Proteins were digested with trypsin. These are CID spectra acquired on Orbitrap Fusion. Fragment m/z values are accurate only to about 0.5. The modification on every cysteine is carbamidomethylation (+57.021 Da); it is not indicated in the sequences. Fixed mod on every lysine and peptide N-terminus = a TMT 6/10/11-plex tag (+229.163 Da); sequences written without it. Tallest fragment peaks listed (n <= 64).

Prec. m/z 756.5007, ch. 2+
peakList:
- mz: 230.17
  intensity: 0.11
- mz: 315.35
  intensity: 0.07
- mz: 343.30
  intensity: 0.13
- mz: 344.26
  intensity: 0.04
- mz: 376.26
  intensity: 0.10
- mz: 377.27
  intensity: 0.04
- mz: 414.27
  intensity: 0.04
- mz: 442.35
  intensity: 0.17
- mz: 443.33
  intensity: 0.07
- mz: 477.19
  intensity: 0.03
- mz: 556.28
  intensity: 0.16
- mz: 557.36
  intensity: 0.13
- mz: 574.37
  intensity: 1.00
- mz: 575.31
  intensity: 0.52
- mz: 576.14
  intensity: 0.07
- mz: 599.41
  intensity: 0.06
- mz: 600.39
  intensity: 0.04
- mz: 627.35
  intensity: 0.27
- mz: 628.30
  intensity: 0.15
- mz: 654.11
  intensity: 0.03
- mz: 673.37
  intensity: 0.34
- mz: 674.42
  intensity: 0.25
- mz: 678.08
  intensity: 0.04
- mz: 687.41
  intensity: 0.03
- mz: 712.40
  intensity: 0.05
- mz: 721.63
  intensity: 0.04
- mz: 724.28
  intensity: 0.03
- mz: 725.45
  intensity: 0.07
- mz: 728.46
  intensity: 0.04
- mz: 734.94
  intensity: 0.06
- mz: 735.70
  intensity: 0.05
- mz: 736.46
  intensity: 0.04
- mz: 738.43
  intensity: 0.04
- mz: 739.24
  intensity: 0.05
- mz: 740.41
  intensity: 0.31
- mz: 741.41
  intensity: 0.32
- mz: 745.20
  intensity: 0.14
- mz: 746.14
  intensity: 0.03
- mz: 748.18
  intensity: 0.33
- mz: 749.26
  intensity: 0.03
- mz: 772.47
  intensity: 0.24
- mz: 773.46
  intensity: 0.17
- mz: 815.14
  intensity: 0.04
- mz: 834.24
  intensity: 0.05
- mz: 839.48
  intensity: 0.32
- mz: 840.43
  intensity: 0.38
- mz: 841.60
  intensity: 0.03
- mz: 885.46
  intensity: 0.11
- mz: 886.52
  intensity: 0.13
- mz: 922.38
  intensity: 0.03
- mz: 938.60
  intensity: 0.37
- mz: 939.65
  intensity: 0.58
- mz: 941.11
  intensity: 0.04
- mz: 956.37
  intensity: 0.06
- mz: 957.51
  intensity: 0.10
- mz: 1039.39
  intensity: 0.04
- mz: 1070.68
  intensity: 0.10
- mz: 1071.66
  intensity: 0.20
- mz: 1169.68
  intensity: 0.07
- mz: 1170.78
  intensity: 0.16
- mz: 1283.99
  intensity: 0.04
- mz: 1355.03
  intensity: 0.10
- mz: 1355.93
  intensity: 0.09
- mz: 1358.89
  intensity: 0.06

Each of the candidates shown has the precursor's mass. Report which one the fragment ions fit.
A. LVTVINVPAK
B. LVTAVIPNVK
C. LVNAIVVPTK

Answer: C
Matched b and y ions per candidate: 5 for A, 5 for B and 17 for C.

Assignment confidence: 99%
Ion assignments: 315.35 = a1 | 343.30 = b1 | 376.26 = y1 | 414.27 = a2 | 442.35 = b2 | 477.19 = y2 | 556.28 = b3 | 574.37 = y3 | 599.41 = a4 | 627.35 = b4 | 673.37 = y4 | 712.40 = a5 | 740.41 = b5 | 772.47 = y5 | 839.48 = b6 | 885.46 = y6 | 938.60 = b7 | 1070.68 = y8 | 1169.68 = y9